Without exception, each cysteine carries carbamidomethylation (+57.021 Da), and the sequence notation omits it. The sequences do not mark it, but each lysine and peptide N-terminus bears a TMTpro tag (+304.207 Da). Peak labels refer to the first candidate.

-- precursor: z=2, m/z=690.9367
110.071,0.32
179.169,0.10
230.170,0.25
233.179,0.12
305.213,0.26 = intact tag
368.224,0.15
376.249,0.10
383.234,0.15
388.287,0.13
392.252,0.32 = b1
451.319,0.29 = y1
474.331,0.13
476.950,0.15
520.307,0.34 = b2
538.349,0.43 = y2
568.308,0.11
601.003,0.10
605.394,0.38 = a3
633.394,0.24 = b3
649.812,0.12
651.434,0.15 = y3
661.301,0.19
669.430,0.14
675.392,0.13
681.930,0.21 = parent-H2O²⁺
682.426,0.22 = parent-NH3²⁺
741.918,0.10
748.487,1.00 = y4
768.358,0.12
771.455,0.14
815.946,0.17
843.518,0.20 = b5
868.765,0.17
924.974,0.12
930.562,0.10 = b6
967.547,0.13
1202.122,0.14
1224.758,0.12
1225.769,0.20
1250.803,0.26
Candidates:
- SQIPLSK, confident
Modifications: only the fixed ones
Measured neutral mass: 1379.859 Da
Order not shown by the fragments: none

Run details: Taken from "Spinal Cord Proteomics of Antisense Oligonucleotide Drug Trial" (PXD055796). The sample derives from Homo sapiens. Sample details: run type: fraction series; material: spinal cord tissue; extract: high-pH reversed-phase peptide fraction; fraction: 23. Protein digestion was performed with trypsin. Instrument used: Orbitrap Astral. Fragmentation used: HCD.